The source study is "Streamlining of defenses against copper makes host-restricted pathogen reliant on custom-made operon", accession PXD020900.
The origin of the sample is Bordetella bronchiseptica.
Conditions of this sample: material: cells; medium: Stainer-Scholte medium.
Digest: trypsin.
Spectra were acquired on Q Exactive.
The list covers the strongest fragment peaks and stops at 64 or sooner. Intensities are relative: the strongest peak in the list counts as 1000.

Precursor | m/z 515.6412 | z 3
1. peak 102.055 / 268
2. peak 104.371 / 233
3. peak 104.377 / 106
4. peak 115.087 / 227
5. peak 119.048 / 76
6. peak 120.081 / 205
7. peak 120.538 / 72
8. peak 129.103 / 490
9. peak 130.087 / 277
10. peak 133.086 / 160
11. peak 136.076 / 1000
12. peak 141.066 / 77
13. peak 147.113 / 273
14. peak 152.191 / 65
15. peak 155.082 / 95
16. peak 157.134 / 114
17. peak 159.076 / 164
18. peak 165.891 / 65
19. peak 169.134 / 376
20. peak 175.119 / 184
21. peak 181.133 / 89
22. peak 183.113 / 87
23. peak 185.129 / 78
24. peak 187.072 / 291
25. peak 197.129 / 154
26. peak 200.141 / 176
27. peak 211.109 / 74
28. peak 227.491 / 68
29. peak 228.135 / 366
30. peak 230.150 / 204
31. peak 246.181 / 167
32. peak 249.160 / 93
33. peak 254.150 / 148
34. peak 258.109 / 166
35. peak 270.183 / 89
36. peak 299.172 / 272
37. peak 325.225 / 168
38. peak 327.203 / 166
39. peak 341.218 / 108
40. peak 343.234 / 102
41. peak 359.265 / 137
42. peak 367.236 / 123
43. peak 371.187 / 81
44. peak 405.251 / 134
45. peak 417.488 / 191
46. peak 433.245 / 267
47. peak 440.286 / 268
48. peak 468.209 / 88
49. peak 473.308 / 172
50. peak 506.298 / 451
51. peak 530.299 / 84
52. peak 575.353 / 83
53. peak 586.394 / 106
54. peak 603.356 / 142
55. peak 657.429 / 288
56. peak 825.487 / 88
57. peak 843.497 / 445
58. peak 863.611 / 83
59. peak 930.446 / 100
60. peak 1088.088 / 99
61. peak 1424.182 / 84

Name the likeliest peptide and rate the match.
TKLYPVGEALNLVK (prob. 99%)

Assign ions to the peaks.
147.113 (y1), 246.181 (y2), 359.265 (y3), 473.308 (y4), 586.394 (y5), 657.429 (y6), 843.497 (y8), 230.150 (b2), 343.234 (b3), 506.298 (b4), 603.356 (b5), 129.103 (y1-18), 130.087 (y1-17), 825.487 (y8-18), 325.225 (b3-18), 575.353 (a5), 254.150 (internal PVG), 258.109 (internal GEA), 299.172 (internal ALN), 327.203 (internal NLV), 341.218 (internal LNL), 405.251 (internal KLY), 440.286 (internal LNLV), 102.055 (imm(E)), 136.076 (imm(Y))

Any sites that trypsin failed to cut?
Yes, 1: after K2.